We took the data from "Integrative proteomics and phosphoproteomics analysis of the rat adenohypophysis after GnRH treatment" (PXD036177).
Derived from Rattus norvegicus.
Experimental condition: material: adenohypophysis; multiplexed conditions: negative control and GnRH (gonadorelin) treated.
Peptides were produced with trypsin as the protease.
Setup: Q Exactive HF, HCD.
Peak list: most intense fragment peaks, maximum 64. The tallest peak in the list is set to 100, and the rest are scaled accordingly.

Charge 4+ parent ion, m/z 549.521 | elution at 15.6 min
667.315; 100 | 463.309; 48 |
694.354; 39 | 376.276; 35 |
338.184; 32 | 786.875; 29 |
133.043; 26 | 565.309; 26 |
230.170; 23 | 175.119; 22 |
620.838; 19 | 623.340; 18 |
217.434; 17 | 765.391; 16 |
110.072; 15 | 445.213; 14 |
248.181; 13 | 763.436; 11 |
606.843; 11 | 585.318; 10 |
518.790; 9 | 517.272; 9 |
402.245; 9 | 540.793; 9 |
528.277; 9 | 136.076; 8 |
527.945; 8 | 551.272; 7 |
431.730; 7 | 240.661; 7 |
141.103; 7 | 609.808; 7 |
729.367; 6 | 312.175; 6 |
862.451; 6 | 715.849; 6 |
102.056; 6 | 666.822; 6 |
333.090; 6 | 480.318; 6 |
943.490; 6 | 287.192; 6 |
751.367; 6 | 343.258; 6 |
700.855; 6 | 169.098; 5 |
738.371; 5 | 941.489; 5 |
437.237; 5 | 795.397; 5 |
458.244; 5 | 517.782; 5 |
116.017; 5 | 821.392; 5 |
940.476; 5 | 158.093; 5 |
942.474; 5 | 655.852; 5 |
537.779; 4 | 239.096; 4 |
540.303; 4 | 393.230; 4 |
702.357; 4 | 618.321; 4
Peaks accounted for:
mz,ion
376.276,y1 +K[TMT6plex]
463.309,y2 +S
623.340,y3 +C[Carbamidomethyl]
312.175,y3++
738.371,y4 +D
795.397,y5 +G
343.258,b1 +[TMT6plex]-I
480.318,b2 +H
240.661,b2++
585.318,b8++
620.838,b9++ +A
700.855,b10++ +C[Carbamidomethyl]
729.367,b11++ +G
786.875,b12++ +D
333.090,C[Carbamidomethyl]GD internal
102.056,immonium E
110.072,immonium H
133.043,immonium C(cam)
136.076,immonium Y
230.170,intact tag
Putative peptide: [TMT6plex]-IHSGERPYAC[Carbamidomethyl]GDC[Carbamidomethyl]SK[TMT6plex], probability 90%
Calculated monoisotopic mass: 2194.0665 Da
Cleavages seen: 9 of 14
Taxon: Rattus norvegicus
Order not shown by the fragments: S3-Y8